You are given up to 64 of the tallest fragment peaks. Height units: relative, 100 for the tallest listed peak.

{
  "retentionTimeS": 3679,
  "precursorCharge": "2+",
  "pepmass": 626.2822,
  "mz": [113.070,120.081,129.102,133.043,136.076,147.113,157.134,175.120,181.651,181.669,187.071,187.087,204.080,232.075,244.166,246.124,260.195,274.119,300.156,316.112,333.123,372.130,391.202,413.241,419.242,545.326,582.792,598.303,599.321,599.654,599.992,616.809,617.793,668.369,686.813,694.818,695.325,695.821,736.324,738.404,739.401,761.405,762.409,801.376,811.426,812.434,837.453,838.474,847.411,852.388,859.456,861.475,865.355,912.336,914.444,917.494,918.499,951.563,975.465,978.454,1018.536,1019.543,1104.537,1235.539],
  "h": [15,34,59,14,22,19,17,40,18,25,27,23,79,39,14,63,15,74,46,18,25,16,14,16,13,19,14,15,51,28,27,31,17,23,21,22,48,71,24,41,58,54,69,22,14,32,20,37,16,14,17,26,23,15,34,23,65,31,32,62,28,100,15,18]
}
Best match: SWLEETDM[Oxidation]PK
How sure: fairly high, 90%
PTMs: oxidation on M8; Calculated monoisotopic mass: 1250.5489 Da; Precursor error: +0.8 ppm; Intensity explained: 19%; Bond coverage: 6 of 9; Source protein: Haloalkane dehalogenase 3 (dhaA, P9WMR9); Residues: 230-239; Species: Mycobacterium tuberculosis
Assignments:
274.119 b2
246.124 a2
978.454 y8
129.102 y1-H2O
914.444 y8-CH4SO
736.324 y6
865.355 y7
147.113 y1
391.202 y3
244.166 y2

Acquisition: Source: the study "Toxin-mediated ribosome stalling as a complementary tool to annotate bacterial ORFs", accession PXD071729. The sample comes from Mycobacterium tuberculosis H37Rv. The digestion used trypsin. Instrument of acquisition: Orbitrap Eclipse.